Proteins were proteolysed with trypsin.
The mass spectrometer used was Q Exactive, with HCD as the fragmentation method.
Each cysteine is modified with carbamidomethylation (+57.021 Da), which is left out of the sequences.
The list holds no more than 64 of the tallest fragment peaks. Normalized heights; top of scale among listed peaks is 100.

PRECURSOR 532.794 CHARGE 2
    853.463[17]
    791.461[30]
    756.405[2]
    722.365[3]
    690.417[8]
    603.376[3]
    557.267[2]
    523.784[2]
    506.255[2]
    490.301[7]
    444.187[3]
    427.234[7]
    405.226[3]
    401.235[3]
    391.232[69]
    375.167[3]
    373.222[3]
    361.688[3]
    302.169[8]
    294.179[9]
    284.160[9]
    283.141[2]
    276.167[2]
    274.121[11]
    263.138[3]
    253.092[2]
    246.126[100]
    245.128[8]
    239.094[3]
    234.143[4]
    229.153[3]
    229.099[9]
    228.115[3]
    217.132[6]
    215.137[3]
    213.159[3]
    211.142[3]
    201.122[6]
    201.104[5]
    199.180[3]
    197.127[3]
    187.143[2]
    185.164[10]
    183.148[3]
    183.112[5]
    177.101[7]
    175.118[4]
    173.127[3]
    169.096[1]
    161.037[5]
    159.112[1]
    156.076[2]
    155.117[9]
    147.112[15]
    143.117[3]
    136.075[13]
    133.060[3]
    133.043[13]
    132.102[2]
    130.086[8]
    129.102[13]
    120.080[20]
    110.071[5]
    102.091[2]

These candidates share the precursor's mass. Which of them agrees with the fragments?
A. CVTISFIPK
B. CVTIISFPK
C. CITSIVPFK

C
Matched b and y ions: 1 for A, 2 for B and 8 for C.

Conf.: 99%
Fragment ions: 120.080 (immonium F) | 129.102 (y1-18) | 130.086 (y1-17) | 133.043 (a1) | 147.112 (y1) | 173.127 (int. SI-28) | 183.112 (int. SI-18) | 185.164 (int. IV-28) | 187.143 (int. IT-28) | 197.127 (int. VP) | 201.122 (int. SI) | 213.159 (int. IV) | 215.137 (int. IT) | 217.132 (int. PF-28) | 245.128 (int. PF) | 246.126 (a2) | 274.121 (b2) | 276.167 (y2-18) | 284.160 (int. ITS-18) | 294.179 (y2) | 302.169 (int. ITS) | 373.222 (y3-18) | 375.167 (b3) | 391.232 (y3) | 401.235 (int. TSIV) | 444.187 (b4-18) | 490.301 (y4) | 523.784 (precursor-18(2+)) | 557.267 (b5-18) | 690.417 (y6) | 791.461 (y7)